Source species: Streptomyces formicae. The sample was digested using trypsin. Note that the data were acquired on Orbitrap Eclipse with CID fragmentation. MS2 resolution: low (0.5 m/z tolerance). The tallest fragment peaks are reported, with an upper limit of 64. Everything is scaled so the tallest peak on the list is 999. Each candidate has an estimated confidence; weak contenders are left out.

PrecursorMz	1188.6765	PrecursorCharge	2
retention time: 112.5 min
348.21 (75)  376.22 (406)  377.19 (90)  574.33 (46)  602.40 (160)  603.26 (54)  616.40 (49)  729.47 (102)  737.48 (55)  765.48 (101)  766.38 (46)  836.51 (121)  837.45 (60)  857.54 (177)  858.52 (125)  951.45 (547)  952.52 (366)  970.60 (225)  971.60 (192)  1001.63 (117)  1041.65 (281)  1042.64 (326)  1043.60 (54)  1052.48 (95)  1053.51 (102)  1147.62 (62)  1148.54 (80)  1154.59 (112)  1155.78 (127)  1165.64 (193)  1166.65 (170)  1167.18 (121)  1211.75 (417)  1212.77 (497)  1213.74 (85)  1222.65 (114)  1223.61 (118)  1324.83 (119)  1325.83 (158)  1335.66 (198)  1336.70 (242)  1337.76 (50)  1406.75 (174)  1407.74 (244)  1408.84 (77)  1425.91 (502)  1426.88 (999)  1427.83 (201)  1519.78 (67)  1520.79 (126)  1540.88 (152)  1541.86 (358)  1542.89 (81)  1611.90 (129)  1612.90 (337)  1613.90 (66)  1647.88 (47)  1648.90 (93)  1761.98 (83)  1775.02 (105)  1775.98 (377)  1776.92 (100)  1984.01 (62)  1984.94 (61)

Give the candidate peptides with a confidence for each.
1) (+304.21)-APEYADTLGLALQLTNILR	0.99

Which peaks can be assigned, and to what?
951.45 → b6+
1425.91 → y13+
1211.75 → y11+
376.22 → b1+
952.52 → b6+ M+1
1041.65 → y9+
970.60 → y8+
1335.66 → b10+
1165.64 → b8+
857.54 → y7+
1406.75 → b11+
1166.65 → b8+ M+1
602.40 → b3+
1540.88 → y14+
1611.90 → y15+
858.52 → y7+ M+1
836.51 → b5+
1324.83 → y12+
1222.65 → b9+
1154.59 → y10+
1775.02 → y16+
729.47 → y6+
765.48 → b4+
1052.48 → b7+
377.19 → b1+ M+1
1148.54 → b8-NH3+
348.21 → a1+
1519.78 → b12+
1984.01 → y18-NH3+
1147.62 → b8-H2O+
1984.94 → y18-NH3+ M+1
837.45 → b5+ M+1
737.48 → a4+
603.26 → b3+ M+1
616.40 → y5+
1647.88 → b13+
574.33 → a3+
766.38 → b4+ M+1